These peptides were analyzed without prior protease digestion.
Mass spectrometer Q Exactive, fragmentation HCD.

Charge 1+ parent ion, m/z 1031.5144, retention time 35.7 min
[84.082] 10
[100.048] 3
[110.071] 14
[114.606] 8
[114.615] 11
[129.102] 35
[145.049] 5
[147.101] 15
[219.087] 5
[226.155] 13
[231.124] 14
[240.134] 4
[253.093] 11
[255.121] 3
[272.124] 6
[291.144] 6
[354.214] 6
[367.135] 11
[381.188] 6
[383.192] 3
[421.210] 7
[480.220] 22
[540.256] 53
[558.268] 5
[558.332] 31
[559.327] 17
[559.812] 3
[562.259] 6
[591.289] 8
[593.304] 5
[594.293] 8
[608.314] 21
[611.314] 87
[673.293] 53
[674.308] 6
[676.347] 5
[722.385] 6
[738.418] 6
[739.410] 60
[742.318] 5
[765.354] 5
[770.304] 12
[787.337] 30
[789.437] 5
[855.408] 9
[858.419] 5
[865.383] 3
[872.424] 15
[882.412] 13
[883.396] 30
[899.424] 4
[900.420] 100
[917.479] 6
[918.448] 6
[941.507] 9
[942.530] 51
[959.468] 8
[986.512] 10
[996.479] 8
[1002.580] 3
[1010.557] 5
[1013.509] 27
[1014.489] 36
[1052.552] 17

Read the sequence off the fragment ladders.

For precursor m/z 1031.5144 and charge 1+: neutral mass 1030.507 Da.

b-ion ladder, read starting at the N-terminus, from a single proton (1.007):
b? 421.210: +420.203 = an open gap
b? 558.268: +137.058 = H
b? 673.293: +115.025 = D
b? 787.337: +114.044 = N
b? 900.420: +113.083 = L/I
The gap from the last b ion to the whole peptide (MH+, less water) is 113.08, which corresponds to L/I

Partial sequence: {420.203}HDNLL. Leu and Ile weigh the same, so both are written L.

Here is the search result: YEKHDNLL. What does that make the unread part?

YEK weighs 420.201, for the gap of 420.203.
The peptide's calculated mass is 1030.508 Da.

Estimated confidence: firm
Fragment ions: 611.314 y5 | 739.410 y6 | 421.210 b3 | 558.268 b4 | 673.293 b5 | 787.337 b6 | 900.420 b7 | 593.304 y5-H2O | 594.293 y5-NH3 | 722.385 y6-NH3 | 540.256 b4-H2O | 770.304 b6-NH3 | 882.412 b7-H2O | 883.396 b7-NH3 | 872.424 a7 | 1013.509 precursor-H2O | 1014.489 precursor-NH3 | 253.093 HD internal | 367.135 HDN internal | 381.188 KHD internal | 480.220 HDNL internal | 84.082 imm. K-NH3 | 110.071 imm. H